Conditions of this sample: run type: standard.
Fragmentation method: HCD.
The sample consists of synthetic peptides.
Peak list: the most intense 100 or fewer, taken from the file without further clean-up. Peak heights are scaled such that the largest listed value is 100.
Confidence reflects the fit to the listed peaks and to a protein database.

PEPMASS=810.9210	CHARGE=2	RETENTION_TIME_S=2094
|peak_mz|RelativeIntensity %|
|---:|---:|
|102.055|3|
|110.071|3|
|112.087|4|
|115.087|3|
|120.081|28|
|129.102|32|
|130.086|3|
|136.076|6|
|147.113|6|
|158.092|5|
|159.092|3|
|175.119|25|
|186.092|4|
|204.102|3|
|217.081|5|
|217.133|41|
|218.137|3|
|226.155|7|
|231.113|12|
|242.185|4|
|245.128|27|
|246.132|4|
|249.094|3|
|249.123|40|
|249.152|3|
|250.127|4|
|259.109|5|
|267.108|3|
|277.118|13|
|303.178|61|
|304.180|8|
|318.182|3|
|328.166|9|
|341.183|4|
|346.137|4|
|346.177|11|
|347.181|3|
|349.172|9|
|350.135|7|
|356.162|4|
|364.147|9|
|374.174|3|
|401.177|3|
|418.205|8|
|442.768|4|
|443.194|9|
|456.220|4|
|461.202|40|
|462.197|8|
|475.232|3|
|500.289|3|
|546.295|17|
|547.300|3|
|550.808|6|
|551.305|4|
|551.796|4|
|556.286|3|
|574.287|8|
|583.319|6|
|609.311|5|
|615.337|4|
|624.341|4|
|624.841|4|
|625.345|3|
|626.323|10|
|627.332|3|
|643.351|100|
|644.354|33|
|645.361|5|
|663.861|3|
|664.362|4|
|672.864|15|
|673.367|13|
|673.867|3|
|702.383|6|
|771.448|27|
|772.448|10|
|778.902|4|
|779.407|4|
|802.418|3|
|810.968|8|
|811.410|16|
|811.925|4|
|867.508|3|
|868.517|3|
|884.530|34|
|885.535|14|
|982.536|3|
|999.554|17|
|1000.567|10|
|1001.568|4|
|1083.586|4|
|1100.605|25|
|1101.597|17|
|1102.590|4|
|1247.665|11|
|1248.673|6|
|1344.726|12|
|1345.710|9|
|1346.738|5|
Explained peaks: 175.119 y1 +R; 303.178 y3 +AG; 418.205 y4 +D; 546.295 y5 +K; 643.351 y6 +P; 771.448 y7 +K; 884.530 y8 +L; 442.768 y8(2+); 999.554 y9 +D; 500.289 y9(2+); 1100.605 y10 +T; 550.808 y10(2+); 1247.665 y11 +F; 624.341 y11(2+); 1344.726 y12 +P; 672.864 y12(2+); 277.118 b2 +EF; 374.174 b3 +P; 158.092 y1-NH3; 401.177 y4-NH3; 626.323 y6-NH3; 867.508 y8-NH3; 982.536 y9-NH3; 1083.586 y10-NH3; 615.337 y11-H2O(2+); 663.861 y12-H2O(2+); 664.362 y12-NH3(2+); 259.109 b2-H2O; 356.162 b3-H2O; 102.055 a1; 249.123 a2; 346.177 a3; 802.418 p-NH3(2+); 217.081 internal TD; 217.133 internal FP-CO; 226.155 internal KP; 242.185 internal LK; 245.128 internal FP; 341.183 internal PKD; 346.137 internal FTD-H2O; 364.147 internal FTD; 461.202 internal PFTD; 574.287 internal PFTDL; 702.383 internal PFTDLK; 112.087 immonium R-NH3; 120.081 immonium F; 218.137 internal FP-CO isotope; 246.132 internal FP isotope; 250.127 a2 isotope; 304.180 y3 isotope; 347.181 a3 isotope; 547.300 y5 isotope; 551.305 y10(2+) isotope; 624.841 y11(2+) isotope; 625.345 y11(2+) 2nd isotope; 627.332 y6-NH3 isotope; 644.354 y6 isotope; 645.361 y6 2nd isotope; 673.367 y12(2+) isotope; 673.867 y12(2+) 2nd isotope; 772.448 y7 isotope; 868.517 y8-NH3 isotope; 885.535 y8 isotope; 1248.673 y11 isotope
Possible sequences:
- EFPFTDLKPKDAGR	firm
Modifications: none; Elemental formula: C74H113N19O22; Share of listed intensity explained: 77%; Cleavages seen: 11 of 13; Observed mass: 1619.827 Da